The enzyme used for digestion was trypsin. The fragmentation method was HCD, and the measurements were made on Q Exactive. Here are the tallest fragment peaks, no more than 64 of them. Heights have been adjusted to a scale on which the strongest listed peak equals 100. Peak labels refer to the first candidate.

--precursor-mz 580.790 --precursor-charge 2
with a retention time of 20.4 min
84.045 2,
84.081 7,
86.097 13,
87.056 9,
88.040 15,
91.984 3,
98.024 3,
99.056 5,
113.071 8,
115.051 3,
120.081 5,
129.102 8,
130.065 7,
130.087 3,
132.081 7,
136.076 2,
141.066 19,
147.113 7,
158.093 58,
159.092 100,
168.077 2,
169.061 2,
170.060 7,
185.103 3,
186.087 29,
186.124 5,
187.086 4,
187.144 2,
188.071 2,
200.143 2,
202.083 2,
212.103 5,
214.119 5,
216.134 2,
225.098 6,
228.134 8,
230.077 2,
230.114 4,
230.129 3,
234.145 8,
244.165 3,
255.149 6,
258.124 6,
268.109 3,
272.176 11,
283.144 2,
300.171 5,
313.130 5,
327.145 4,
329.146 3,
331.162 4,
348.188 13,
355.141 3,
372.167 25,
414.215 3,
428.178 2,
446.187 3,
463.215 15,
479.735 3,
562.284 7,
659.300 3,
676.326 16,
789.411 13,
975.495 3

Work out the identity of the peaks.
y1 147.113; y2 234.145; y3 348.188; y4 463.215; y5 562.284; y6 676.326; y7 789.411; y8 975.495; b2 186.087; b3 372.167; y1-H2O 129.102; y1-NH3 130.087; y2-H2O 216.134; y3-NH3 331.162; y4-NH3 446.187; y6-NH3 659.300; y8-NH3++ 479.735; b2-H2O 168.077; b2-NH3 169.061; b3-NH3 355.141; a1 87.056; a2 158.093; int. NV-CO 186.124; int. NS 202.083; int. NV 214.119; int. LN 228.134; int. DN 230.077; int. AW-CO 230.129; int. AW 258.124; int. WL-CO 272.176; int. WL 300.171; int. NVD 329.146; int. WLN 414.215; imm K-NH3 84.081; imm L/I 86.097; imm D 88.040; imm W 159.092

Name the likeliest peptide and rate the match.
1. NAWLNVDNSK (confidence 99%)